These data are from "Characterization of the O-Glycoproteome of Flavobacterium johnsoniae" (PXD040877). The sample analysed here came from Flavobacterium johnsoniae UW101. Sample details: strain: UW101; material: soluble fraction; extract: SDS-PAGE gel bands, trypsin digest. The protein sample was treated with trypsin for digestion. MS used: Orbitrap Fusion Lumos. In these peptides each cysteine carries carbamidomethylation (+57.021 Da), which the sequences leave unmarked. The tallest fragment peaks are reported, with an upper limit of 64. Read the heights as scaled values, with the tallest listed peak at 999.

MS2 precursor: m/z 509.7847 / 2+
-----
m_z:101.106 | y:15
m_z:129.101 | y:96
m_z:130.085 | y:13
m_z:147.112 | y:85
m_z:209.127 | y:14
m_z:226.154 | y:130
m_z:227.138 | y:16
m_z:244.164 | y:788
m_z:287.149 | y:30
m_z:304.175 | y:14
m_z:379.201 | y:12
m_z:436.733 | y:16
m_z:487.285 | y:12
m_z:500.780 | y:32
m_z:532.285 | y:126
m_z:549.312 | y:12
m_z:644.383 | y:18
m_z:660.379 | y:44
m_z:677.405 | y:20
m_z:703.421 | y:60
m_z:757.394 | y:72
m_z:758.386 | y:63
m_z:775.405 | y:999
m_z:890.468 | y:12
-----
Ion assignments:
y1 147.112
y2 244.164
y4 487.285
b2 304.175
b4 532.285
b5 660.379
b6 775.405
b7++ 436.733
y1-H2O 129.101
y1-NH3 130.085
y2-H2O 226.154
y2-NH3 227.138
b2-NH3 287.149
b6-H2O 757.394
b6-NH3 758.386
b6-H2O++ 379.201
precursor-H2O++ 500.780
Imm-K 101.106
Candidates, best first:
1. FRLDKDPK - 99%
Mods: none
Elemental formula: C46H75N13O13
Theoretical neutral mass: 1017.5607 Da
Precursor mass error: -5.8 ppm
Explained intensity: 95%
Protein's organism: Flavobacterium johnsoniae
Neutral mass: 1017.555 Da
Residues the ladder does not order: F1-R2, L3-D4